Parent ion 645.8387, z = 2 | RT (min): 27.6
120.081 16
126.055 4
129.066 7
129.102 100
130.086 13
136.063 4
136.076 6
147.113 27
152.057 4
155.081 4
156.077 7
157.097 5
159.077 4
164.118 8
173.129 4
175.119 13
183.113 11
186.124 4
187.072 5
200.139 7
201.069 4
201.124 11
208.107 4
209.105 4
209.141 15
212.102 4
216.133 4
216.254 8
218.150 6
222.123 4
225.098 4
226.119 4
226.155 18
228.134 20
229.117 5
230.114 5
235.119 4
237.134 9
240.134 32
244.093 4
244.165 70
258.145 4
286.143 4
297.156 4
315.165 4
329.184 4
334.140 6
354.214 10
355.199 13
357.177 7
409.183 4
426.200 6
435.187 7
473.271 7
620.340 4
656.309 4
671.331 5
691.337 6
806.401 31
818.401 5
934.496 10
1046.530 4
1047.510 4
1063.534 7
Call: AGVEKGEFTQPK
P(correct): 0.99
Lower-ranked matches: -
Chemical formula: C57H91N15O19 | Calculated mass: 1289.6616 Da | Precursor mass error: +1.0 ppm | Backbone bonds with an ion: 8 of 11 | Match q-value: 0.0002 | Neutral mass: 1289.663 Da | Residues the ladder does not order: A1-G2, G6-E7, T9-Q10
Assignments:
120.081 16 Imm-F
126.055 4 ?
129.066 7 b2
129.102 100 y1-18
130.086 13 y1-17
136.063 4 ?
136.076 6 ?
147.113 27 y1
152.057 4 ?
155.081 4 ?
156.077 7 ?
157.097 5 ?
159.077 4 ?
164.118 8 ?
173.129 4 ?
175.119 13 ?
183.113 11 ?
186.124 4 ?
187.072 5 ?
200.139 7 a3
201.069 4 ?
201.124 11 ?
208.107 4 ?
209.105 4 ?
209.141 15 ?
212.102 4 ?
216.133 4 ?
216.254 8 ?
218.150 6 ?
222.123 4 ?
225.098 4 ?
226.119 4 ?
226.155 18 y2-18
228.134 20 b3
229.117 5 ?
230.114 5 ?
235.119 4 ?
237.134 9 ?
240.134 32 ?
244.093 4 ?
244.165 70 y2
258.145 4 ?
286.143 4 ?
297.156 4 int. EKG-18
315.165 4 int. EKG
329.184 4 ?
334.140 6 int. GEF
354.214 10 y3-18
355.199 13 y3-17
357.177 7 b4
409.183 4 ?
426.200 6 ?
435.187 7 int. GEFT
473.271 7 y4
620.340 4 y5
656.309 4 ?
671.331 5 b7
691.337 6 ?
806.401 31 y7
818.401 5 b8
934.496 10 y8
1046.530 4 ?
1047.510 4 b10
1063.534 7 y9

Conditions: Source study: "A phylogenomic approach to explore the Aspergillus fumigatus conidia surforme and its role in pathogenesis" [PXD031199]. Trypsin shaving of 1e9 conidia for 5 min at 37 C, filtered, acidified, dried; nanoLC (C18, 90 min gradient) on Q Exactive HF, Top15 DDA, positive mode. Sample details: material: conidial surface peptides (trypsin shaving); medium: potato dextrose agar. Enzyme: trypsin. Acquisition instrument: Q Exactive HF.